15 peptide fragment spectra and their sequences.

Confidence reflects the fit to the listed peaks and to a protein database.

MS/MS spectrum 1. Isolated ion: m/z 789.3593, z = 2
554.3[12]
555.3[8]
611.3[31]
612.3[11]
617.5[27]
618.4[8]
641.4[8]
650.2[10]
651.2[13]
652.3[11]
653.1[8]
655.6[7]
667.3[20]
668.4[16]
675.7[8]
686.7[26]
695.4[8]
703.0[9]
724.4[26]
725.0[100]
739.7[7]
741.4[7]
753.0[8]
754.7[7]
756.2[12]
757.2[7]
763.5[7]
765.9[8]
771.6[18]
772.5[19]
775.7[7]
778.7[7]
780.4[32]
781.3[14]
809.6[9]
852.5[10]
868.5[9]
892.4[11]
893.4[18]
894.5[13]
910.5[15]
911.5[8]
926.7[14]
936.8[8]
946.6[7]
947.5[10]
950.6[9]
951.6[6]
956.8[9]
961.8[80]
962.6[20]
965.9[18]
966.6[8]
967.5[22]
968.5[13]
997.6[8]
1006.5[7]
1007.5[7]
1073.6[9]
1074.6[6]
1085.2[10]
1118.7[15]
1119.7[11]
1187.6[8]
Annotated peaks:
y4: 554.3
y5 +G: 611.3
y6 +I: 724.4
y8 +DA: 910.5
y9 +Y: 1073.6
y10 +N: 1187.6
b6: 668.4
b9 +DAI: 967.5
y8-H2O: 892.4
b6-NH3: 651.2
b10-H2O: 1006.5
p-H2O++: 780.4
y5 isotope: 612.3
y8 isotope: 911.5
b9 isotope: 968.5
y9 isotope: 1074.6
Possible identities: {"GAVYNYDAIGSYER": "confident"}

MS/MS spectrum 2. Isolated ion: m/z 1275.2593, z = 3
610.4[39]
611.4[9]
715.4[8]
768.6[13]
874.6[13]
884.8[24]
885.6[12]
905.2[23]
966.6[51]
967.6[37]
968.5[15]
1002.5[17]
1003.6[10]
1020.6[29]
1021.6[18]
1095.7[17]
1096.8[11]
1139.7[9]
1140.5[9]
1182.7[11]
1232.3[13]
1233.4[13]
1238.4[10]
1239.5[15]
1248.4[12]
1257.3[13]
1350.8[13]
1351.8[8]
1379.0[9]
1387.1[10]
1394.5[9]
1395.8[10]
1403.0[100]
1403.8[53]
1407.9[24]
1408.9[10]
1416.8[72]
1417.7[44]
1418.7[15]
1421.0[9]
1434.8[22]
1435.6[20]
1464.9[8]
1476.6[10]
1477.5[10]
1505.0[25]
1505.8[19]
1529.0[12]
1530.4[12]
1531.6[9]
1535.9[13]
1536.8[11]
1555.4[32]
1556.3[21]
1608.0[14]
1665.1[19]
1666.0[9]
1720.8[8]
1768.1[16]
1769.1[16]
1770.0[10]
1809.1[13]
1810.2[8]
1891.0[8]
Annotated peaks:
y6: 610.4
y9 +PC[Carbamidomethyl]V: 966.6
y11 +SE: 1182.7
y13 +PA: 1350.8
y14 +G: 1407.9
y15 +Q: 1535.9
y15++: 768.6
y17++ +LV: 874.6
y27++: 1403.0
y28++ +F: 1476.6
y29++ +G: 1505.0
y30++ +T: 1555.4
b7: 715.4
b10 +TGF: 1020.6
b19: 1891.0
b31++: 1608.0
b10-H2O: 1002.5
y10 or b21++: 1095.7
y6 isotope: 611.4
b10 isotope: 1021.6
y13 isotope: 1351.8
y14 isotope: 1408.9
y15 isotope: 1536.8
Possible identities: {"GSQQQSVTGFPDGDDGNSLWLVQGPASEPC[Carbamidomethyl]VPGAPLR": "probable"}

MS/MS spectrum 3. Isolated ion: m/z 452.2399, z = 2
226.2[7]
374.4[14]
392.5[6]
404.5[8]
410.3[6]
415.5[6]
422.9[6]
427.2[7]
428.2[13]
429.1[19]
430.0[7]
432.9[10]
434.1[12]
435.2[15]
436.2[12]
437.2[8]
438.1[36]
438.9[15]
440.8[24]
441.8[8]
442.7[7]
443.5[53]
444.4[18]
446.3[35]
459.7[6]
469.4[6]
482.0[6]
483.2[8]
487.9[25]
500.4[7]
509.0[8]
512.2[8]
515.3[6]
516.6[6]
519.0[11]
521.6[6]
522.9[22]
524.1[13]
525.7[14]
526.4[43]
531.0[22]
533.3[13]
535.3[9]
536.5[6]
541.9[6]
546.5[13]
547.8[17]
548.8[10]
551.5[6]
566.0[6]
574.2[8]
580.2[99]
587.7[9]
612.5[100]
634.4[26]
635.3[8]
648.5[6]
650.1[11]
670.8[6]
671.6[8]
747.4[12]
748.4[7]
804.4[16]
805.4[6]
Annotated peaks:
y3 +EQK: 404.5
y4 +E: 533.3
y5 +T: 634.4
y6 +L: 747.4
y6++: 374.4
y7 +G: 804.4
b5: 500.4
y4-H2O: 515.3
p-H2O++: 443.5
y5 isotope: 635.3
y6 isotope: 748.4
y7 isotope: 805.4
Possible identities: {"VGLTEEQK": "probable"}

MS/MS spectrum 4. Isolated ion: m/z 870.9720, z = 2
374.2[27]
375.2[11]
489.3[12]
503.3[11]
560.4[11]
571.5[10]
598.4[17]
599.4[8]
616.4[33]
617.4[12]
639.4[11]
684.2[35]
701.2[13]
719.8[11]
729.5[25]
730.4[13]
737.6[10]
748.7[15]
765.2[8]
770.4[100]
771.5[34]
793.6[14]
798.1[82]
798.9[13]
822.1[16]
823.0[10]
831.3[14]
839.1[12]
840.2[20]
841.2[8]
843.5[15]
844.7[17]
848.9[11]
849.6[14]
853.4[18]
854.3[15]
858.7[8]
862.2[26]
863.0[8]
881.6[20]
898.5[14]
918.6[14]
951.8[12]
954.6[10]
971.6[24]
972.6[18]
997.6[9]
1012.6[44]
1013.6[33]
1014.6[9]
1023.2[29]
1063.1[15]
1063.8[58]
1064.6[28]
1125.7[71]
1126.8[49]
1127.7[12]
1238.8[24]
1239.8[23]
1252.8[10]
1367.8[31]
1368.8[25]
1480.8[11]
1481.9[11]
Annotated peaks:
y4: 374.2
y5 +D: 489.3
y6 +A: 560.4
y8 +PL: 770.4
y9 +Q: 898.5
y10 +N: 1012.6
y11 +L: 1125.7
y12 +I: 1238.8
y13++ +K: 684.2
y14 +D: 1481.9
b4: 375.2
b5 +K: 503.3
b6 +I: 616.4
b7 +L: 729.5
b8 +N: 843.5
b9 +Q: 971.6
b12 +PLA: 1252.8
b13 +D: 1367.8
b14 +I: 1480.8
b16++ +GG: 798.1
y9-NH3: 881.6
b6-H2O: 598.4
b9-NH3: 954.6
p-H2O++: 862.2
b6 isotope: 617.4
b7 isotope: 730.4
y8 isotope: 771.5
b9 isotope: 972.6
y10 isotope: 1013.6
y11 isotope: 1126.8
y12 isotope: 1239.8
b13 isotope: 1368.8
Possible identities: {"TTGDKILNQPLADIGGK": "confident"}

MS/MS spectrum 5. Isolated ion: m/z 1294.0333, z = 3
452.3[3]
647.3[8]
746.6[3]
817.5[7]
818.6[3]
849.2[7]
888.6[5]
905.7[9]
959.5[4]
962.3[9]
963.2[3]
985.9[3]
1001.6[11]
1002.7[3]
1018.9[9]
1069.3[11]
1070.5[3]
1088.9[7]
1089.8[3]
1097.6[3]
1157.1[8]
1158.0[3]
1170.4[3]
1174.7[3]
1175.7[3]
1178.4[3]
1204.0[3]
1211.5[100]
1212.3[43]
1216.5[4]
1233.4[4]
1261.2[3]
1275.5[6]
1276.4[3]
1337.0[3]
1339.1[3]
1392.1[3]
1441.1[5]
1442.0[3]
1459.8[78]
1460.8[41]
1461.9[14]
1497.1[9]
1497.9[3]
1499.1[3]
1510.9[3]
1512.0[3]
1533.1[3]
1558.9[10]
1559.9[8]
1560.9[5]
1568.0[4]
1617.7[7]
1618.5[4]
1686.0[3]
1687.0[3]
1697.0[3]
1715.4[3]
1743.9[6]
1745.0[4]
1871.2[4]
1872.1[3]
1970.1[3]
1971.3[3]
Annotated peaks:
y5: 647.3
y6 +V: 746.6
y7 +A: 817.5
y9 +AA: 959.5
y11 +SQ: 1174.7
y14 +PTS: 1459.8
y15 +V: 1558.9
y17 +GQ: 1743.9
y26++: 1392.1
b5: 452.3
b11: 1001.6
b16: 1510.9
b17 +W: 1697.0
b18++ +L: 905.7
b19++ +L: 962.3
b20++ +L: 1018.9
b21++ +T: 1069.3
b22++ +G: 1097.6
b24++ +QV: 1211.5
b32++: 1568.0
b33++ +V: 1617.7
b22-H2O++: 1088.9
y28++ or b30++: 1497.1
y7 isotope: 818.6
b11 isotope: 1002.7
y11 isotope: 1175.7
y14 isotope: 1460.8
y15 isotope: 1559.9
y17 isotope: 1745.0
Possible identities: {"LPAAVPGGQPIPEGLLWLLLTGQVPTSSQAAAVTEELR": "probable"}

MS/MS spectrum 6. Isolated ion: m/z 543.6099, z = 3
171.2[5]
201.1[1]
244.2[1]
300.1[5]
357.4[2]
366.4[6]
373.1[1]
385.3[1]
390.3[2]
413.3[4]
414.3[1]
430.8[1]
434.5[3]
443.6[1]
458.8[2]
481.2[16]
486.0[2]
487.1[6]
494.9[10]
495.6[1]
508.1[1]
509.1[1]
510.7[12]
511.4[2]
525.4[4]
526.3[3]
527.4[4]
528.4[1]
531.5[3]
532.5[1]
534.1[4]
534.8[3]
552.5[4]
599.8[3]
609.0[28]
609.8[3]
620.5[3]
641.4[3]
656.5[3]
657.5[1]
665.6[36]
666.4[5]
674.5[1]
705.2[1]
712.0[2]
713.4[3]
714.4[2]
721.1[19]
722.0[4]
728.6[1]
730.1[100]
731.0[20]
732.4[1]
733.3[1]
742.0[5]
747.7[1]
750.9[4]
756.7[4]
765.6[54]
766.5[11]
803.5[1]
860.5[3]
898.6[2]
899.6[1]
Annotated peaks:
y4: 527.4
y6++ +GF: 366.4
y7 +E: 860.5
y8++ +K: 494.9
y10++ +LD: 609.0
y11++ +L: 665.6
y12++ +E: 730.1
y13++ +A: 765.6
y13+++: 510.7
b2 +VA: 171.2
b3 +E: 300.1
b4 +L: 413.3
b6 +LD: 641.4
b11++: 620.5
b13++ +NE: 742.0
y6-H2O: 713.4
y12-H2O++: 721.1
b4 isotope: 414.3
y4 isotope: 528.4
y6-H2O isotope: 714.4
Possible identities: {"VAELLDKEGFHNEK": "confident"}

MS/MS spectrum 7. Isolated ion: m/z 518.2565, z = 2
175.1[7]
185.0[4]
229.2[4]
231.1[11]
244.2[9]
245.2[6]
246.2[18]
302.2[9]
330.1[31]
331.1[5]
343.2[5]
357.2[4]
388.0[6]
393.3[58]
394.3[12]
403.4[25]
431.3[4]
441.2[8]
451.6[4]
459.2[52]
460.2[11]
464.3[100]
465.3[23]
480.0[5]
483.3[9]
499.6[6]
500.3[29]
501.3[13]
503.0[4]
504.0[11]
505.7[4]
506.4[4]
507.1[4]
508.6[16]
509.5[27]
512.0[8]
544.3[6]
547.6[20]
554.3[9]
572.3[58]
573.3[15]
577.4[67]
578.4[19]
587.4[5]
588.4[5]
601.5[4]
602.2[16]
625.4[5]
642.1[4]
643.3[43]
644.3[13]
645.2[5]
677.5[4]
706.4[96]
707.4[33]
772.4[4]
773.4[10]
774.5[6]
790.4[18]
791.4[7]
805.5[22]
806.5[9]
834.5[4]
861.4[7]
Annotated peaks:
y1 +R: 175.1
y2 +A: 246.2
y3 +F: 393.3
y4 +A: 464.3
y5 +I: 577.4
y6 +E: 706.4
y7 +V: 805.5
y7++: 403.4
b2 +DD: 231.1
b3 +V: 330.1
b4 +E: 459.2
b5 +I: 572.3
b6 +A: 643.3
b7 +F: 790.4
b8 +A: 861.4
y2-NH3: 229.2
b4-H2O: 441.2
b5-H2O: 554.3
b6-H2O: 625.4
b7-H2O: 772.4
a3: 302.2
a5: 544.3
p-H2O++: 509.5
y3 isotope: 394.3
b4 isotope: 460.2
y4 isotope: 465.3
b5 isotope: 573.3
y5 isotope: 578.4
b6 isotope: 644.3
y6 isotope: 707.4
b7 isotope: 791.4
y7 isotope: 806.5
Possible identities: {"DDVEIAFAR": "confident"}

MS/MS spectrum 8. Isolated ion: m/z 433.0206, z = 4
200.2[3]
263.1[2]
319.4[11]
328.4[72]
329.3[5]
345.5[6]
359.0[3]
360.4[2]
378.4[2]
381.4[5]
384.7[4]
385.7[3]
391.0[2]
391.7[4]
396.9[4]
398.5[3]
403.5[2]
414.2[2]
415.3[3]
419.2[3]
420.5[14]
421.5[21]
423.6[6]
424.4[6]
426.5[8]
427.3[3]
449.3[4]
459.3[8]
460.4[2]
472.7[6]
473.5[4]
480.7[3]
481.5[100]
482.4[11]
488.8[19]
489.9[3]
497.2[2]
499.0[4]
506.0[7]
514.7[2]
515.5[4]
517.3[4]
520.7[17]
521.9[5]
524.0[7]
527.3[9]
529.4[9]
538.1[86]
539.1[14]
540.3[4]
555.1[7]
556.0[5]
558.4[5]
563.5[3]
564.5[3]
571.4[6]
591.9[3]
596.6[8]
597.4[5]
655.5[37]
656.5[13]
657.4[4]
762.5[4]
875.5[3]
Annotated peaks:
y4: 459.3
y5 +V: 558.4
y6 +P: 655.5
y6++: 328.4
b2 +KA: 200.2
b10++: 481.5
b11++ +I: 538.1
y4 isotope: 460.4
y6 isotope: 656.5
Possible identities: {"KAPSGPKPVVIPVSKPK": "probable"}

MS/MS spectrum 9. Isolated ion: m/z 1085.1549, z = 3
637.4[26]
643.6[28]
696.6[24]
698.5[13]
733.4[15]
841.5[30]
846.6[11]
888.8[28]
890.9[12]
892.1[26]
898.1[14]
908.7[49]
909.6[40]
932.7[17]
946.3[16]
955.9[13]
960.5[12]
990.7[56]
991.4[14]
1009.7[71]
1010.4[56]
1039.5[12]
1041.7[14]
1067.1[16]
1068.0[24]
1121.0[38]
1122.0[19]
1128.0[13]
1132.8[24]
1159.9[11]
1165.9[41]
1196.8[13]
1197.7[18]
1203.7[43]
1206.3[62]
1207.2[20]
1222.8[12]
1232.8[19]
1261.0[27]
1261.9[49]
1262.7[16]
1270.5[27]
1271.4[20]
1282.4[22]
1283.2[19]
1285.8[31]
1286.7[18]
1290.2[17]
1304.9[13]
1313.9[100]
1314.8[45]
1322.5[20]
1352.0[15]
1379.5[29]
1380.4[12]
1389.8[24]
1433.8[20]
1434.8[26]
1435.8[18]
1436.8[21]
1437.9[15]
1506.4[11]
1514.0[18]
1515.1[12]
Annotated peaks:
y6: 637.4
y9 +HSV: 960.5
y12 +PVE: 1285.8
y12++: 643.6
y17++: 888.8
y18++ +D: 946.3
y19++ +E: 1010.4
y20++ +D: 1068.0
y21++ +E: 1132.8
y22++ +F: 1206.3
y23++ +Q: 1270.5
y24++ +S: 1313.9
y25++ +M: 1379.5
y26++ +D: 1436.8
y27+++ +P: 990.7
y28++ +G: 1514.0
y28+++: 1009.7
y12 isotope: 1286.7
Possible identities: {"INGPDMSQFEDEDANFSAPVEHSVPAPQPK": "probable"}

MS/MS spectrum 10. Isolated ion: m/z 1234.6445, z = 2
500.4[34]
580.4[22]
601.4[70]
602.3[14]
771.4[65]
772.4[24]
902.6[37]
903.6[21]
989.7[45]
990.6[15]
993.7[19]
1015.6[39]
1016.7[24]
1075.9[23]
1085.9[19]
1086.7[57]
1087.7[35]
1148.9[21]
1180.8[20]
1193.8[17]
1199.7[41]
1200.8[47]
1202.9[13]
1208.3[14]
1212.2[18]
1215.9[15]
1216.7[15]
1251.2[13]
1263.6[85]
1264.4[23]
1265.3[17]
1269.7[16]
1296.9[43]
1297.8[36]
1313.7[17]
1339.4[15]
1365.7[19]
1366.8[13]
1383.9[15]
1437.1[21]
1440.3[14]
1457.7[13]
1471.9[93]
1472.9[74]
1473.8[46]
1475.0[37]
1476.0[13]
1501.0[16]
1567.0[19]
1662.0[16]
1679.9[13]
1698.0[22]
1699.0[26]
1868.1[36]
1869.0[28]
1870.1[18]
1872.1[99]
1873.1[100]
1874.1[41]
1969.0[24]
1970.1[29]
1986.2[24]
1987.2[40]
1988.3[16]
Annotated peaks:
y4: 500.4
y5 +T: 601.4
y7 +AV: 771.4
y8 +M: 902.6
y9 +L: 1015.6
y10 +A: 1086.7
y11 +I: 1199.7
y14 +STI: 1501.0
y17 +PNC[Carbamidomethyl]: 1872.1
y18 +N: 1986.2
y18++: 993.7
y20++ +IA: 1085.9
b13: 1269.7
b16 +IAL: 1567.0
b17 +M: 1698.0
b19 +AV: 1868.1
b7-NH3: 580.4
b14-NH3: 1365.7
b17-H2O: 1679.9
b20 or y18-NH3: 1969.0
y5 isotope: 602.3
y7 isotope: 772.4
y8 isotope: 903.6
y9 isotope: 1016.7
y10 isotope: 1087.7
b14-NH3 isotope: 1366.8
b17 isotope: 1699.0
b19 isotope: 1869.0
y17 isotope: 1873.1
Possible identities: {"GGAIIANPNC[Carbamidomethyl]STIIALMAVTPLDR": "probable"}

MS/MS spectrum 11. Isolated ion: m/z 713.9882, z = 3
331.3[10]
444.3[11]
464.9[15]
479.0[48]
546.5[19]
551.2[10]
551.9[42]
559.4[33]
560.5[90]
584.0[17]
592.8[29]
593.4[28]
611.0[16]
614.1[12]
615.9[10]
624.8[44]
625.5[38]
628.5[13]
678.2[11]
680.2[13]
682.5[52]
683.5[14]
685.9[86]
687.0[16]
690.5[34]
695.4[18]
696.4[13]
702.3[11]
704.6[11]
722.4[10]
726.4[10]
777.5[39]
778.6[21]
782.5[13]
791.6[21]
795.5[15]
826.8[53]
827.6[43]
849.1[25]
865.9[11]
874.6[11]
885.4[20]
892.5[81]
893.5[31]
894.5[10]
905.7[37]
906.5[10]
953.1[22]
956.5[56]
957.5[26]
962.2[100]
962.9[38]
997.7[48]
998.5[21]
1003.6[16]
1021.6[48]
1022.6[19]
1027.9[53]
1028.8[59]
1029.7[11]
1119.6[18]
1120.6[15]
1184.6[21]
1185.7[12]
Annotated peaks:
y3 +IAK: 331.3
y4 +L: 444.3
y5 +D: 559.4
y6 +M: 690.5
y7 +S: 777.5
y8 +D: 892.5
y9 +E: 1021.6
y10 +Y: 1184.6
y10++: 592.8
y11++ +A: 628.5
b5: 722.4
b6 +Y: 885.4
b7 +A: 956.5
b7++: 479.0
b8 +Y: 1119.6
b8++: 560.5
b9++ +E: 624.8
b10++ +D: 682.5
b12++ +SM: 791.6
b13++ +D: 849.1
b14++ +L: 905.7
b15++ +I: 962.2
b16++ +A: 997.7
y9-H2O: 1003.6
y10-H2O++: 584.0
b9-H2O++: 615.9
b12-H2O++: 782.5
b15-H2O++: 953.1
y7 isotope: 778.6
y8 isotope: 893.5
b7 isotope: 957.5
y9 isotope: 1022.6
b8 isotope: 1120.6
y10 isotope: 1185.7
Possible identities: {"SRYWEYAYEDSMDLIAK": "confident"}

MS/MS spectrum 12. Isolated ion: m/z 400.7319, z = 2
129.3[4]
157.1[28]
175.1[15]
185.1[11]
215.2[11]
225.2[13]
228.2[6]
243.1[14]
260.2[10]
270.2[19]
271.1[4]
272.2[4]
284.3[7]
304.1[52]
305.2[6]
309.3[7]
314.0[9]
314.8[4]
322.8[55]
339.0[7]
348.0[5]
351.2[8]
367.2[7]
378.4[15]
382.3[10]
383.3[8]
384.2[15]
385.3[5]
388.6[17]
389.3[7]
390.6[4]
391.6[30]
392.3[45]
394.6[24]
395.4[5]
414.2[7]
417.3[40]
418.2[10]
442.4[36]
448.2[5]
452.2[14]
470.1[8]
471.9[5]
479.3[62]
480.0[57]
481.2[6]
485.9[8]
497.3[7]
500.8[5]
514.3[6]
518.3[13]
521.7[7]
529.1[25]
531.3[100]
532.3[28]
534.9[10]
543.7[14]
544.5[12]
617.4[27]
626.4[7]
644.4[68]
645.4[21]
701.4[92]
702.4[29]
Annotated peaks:
y1 +R: 175.1
y2 +E: 304.1
y3 +L: 417.3
y4 +N: 531.3
y5 +L: 644.4
y5++: 322.8
y6 +G: 701.4
y6++: 351.2
b2 +VG: 157.1
b3 +L: 270.2
b4 +N: 384.2
b5 +L: 497.3
y4-NH3: 514.3
b4-NH3: 367.2
b5-H2O: 479.3
b4 isotope: 385.3
y3 isotope: 418.2
y4 isotope: 532.3
y5 isotope: 645.4
y6 isotope: 702.4
Possible identities: {"VGLNLER": "confident"}

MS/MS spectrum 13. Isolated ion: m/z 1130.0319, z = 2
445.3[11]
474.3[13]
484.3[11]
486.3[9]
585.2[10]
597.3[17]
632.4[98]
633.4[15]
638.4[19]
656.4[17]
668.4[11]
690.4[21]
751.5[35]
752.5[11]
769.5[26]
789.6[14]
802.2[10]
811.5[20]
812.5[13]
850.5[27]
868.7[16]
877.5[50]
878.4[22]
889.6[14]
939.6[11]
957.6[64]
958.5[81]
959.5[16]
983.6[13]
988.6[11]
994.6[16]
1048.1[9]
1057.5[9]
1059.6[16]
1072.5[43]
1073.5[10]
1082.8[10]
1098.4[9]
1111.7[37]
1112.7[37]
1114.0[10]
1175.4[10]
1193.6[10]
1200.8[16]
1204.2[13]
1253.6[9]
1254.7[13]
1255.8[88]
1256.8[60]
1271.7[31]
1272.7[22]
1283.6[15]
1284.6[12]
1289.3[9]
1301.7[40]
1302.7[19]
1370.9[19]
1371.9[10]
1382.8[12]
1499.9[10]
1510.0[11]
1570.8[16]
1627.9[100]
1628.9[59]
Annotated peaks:
y5: 632.4
y8 +PND: 958.5
y9 +N: 1072.5
y10 +K: 1200.8
y11 +A: 1271.7
y13 +EV: 1499.9
y14 +A: 1570.8
y18++: 994.6
b9: 889.6
b10 +V: 988.6
b11 +A: 1059.6
b13 +KN: 1301.7
b16 +PND: 1627.9
y11-NH3: 1254.7
y5 isotope: 633.4
y8 isotope: 959.5
y9 isotope: 1073.5
y11 isotope: 1272.7
b13 isotope: 1302.7
b16 isotope: 1628.9
Possible identities: {"AAEAFAQAEVAKNPNDPEMQK": "probable"}

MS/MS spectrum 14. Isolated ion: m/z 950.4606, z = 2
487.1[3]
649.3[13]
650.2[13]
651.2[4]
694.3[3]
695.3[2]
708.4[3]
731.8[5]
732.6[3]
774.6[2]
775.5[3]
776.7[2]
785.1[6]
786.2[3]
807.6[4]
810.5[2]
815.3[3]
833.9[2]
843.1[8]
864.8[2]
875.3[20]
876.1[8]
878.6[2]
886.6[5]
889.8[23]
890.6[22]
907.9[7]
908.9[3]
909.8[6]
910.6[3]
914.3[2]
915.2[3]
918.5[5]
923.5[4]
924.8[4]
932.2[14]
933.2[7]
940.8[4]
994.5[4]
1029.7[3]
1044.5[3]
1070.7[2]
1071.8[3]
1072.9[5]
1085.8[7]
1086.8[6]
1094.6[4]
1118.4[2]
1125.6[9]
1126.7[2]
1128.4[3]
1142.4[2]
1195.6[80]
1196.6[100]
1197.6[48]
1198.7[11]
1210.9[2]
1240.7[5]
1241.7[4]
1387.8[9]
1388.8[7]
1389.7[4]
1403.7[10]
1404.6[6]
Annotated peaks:
y5: 708.4
y7 +NT: 923.5
y8 +A: 994.5
y9 +M: 1125.6
y10 +D: 1240.7
y11 +Y: 1403.7
b7: 775.5
b7 isotope: 776.7
y9 isotope: 1126.7
y10 isotope: 1241.7
y11 isotope: 1404.6
Possible identities: {"KSPAIYDMANTYIQER": "probable"}

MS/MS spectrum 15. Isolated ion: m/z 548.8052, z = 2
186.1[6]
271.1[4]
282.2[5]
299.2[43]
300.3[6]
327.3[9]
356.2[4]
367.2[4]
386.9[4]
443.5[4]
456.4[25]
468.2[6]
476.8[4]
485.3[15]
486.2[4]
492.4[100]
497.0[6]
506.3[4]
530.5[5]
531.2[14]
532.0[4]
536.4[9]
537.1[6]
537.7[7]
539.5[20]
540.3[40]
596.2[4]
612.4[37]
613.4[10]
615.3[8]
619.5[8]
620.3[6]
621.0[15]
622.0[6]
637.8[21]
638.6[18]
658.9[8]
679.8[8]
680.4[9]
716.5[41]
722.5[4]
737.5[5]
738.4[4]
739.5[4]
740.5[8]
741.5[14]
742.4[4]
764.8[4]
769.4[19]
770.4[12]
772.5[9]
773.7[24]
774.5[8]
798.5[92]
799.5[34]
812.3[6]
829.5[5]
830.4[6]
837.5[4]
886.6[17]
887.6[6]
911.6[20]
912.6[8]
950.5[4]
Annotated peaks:
y5: 612.4
y6 +E: 741.5
y7 +G: 798.5
y8 +I: 911.6
y8++: 456.4
b2 +NA: 186.1
b3 +I: 299.2
b4 +G: 356.2
b5 +E: 485.3
b3-NH3: 282.2
b5-NH3: 468.2
b5 isotope: 486.2
y5 isotope: 613.4
y6 isotope: 742.4
y7 isotope: 799.5
y8 isotope: 912.6
Possible identities: {"NAIGEPVQLR": "probable"}

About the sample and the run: Organism(s): Chlamydomonas reinhardtii. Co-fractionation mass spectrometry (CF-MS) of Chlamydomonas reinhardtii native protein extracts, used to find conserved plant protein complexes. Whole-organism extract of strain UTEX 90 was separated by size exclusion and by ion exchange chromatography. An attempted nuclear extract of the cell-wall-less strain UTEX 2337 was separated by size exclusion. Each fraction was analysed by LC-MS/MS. Sample details: run type: fraction series; strain: UTEX 2337 (cell wall-less); material: whole cells; extract: nuclear extract (CelLytic PN kit); method: size exclusion fractionation (BioSep-SEC-s4000), Orbitrap Fusion; fraction: 34. The peptides come from proteins digested with trypsin. Fragment tolerance: 0.5 m/z.